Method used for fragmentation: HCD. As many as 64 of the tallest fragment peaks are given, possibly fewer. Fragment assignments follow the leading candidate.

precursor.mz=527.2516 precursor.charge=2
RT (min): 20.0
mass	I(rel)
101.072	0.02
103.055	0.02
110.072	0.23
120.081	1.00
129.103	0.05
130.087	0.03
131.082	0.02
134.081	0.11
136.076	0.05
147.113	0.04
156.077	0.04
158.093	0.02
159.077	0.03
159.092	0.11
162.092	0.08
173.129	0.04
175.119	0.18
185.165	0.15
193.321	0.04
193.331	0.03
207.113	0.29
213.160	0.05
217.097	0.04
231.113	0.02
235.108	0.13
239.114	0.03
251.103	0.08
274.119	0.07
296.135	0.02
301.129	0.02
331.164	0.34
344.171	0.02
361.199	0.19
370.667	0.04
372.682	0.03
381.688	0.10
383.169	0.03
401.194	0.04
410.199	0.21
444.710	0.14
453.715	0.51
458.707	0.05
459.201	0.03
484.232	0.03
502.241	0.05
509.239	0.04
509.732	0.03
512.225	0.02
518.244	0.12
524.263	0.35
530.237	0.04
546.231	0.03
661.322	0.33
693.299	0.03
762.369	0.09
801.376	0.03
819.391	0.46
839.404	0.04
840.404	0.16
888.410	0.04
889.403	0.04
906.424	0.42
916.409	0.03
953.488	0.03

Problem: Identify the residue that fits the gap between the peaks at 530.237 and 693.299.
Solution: That is a gap of 163.062, so it matches tyrosine (Y) (residue mass 163.063).

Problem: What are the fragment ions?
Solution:
175.119  y1 +R
361.199  y2 +W
524.263  y3 +Y
661.322  y4 +H
331.164  y4++
762.369  y5 +T
381.688  y5++
819.391  y6 +G
410.199  y6++
906.424  y7 +S
453.715  y7++
235.108  b2 +FS
530.237  b5 +GTH
693.299  b6 +Y
158.093  y1-NH3
344.171  y2-NH3
372.682  y5-H2O++
801.376  y6-H2O
401.194  y6-H2O++
888.410  y7-H2O
889.403  y7-NH3
444.710  y7-H2O++
217.097  b2-H2O
274.119  b3-H2O
512.225  b5-H2O
207.113  a2
502.241  a5
518.244  prec-H2O++
131.082  GT-CO internal
159.077  GT internal
239.114  TH internal
296.135  GTH internal
301.129  HY internal
383.169  SGTH internal
459.201  GTHY internal
110.072  imm. H
120.081  imm. F
136.076  imm. Y
159.092  imm. W

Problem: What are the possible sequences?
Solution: FSGTHYWR (99%)

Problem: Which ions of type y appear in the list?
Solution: y1, y2, y3, y4, y5, y6 and y7.

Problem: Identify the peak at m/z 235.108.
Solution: The peak at m/z 235.108 is the ion b2, which here means the first 2 residues (FS), charge 1+.

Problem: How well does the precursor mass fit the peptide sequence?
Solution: The error is +5.5 ppm relative to the theoretical m/z of 527.2487.